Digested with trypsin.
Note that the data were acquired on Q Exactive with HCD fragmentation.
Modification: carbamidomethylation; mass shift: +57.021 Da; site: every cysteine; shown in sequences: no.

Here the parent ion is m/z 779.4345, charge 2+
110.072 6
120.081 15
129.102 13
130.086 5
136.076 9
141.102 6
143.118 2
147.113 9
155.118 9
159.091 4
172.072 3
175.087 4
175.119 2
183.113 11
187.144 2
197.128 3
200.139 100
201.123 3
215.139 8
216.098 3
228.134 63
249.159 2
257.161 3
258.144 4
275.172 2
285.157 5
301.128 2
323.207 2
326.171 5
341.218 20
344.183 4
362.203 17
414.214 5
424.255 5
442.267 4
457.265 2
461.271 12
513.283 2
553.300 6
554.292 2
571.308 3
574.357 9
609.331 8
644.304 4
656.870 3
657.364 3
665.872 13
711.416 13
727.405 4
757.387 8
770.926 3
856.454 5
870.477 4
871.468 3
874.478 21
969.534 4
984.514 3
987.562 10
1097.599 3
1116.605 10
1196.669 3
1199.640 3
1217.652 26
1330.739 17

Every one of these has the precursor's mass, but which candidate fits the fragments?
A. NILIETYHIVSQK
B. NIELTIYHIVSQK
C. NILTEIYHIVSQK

NILTEIYHIVSQK, listed as C.

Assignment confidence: very high, 99%
Annotation:
- y(1), 147.11
- y(2), 275.17
- y(3), 362.20
- y(4), 461.27
- y(5), 574.36
- y(6), 711.42
- y(7), 874.48
- y(8), 987.56
- y(9), 1116.61
- y(10), 1217.65
- y(10)++, 609.33
- y(11), 1330.74
- y(11)++, 665.87
- b(2), 228.13
- b(3), 341.22
- b(4), 442.27
- b(5), 571.31
- b(8), 984.51
- b(9), 1097.60
- b(10), 1196.67
- y(1)-H2O, 129.10
- y(1)-NH3, 130.09
- y(2)-H2O, 257.16
- y(2)-NH3, 258.14
- y(10)-H2O, 1199.64
- y(11)-H2O++, 656.87
- y(11)-NH3++, 657.36
- b(3)-H2O, 323.21
- b(4)-H2O, 424.26
- b(5)-H2O, 553.30
- a(2), 200.14
- prec-NH3++, 770.93
- LT-CO internal, 187.14
- LT-H2O internal, 197.13
- LT internal, 215.14
- SQ internal, 216.10
- YH internal, 301.13
- LTE-H2O internal, 326.17
- LTE internal, 344.18
- IYH internal, 414.21
- ILTE internal, 457.27
- YHIV internal, 513.28
- immonium H, 110.07
- immonium Y, 136.08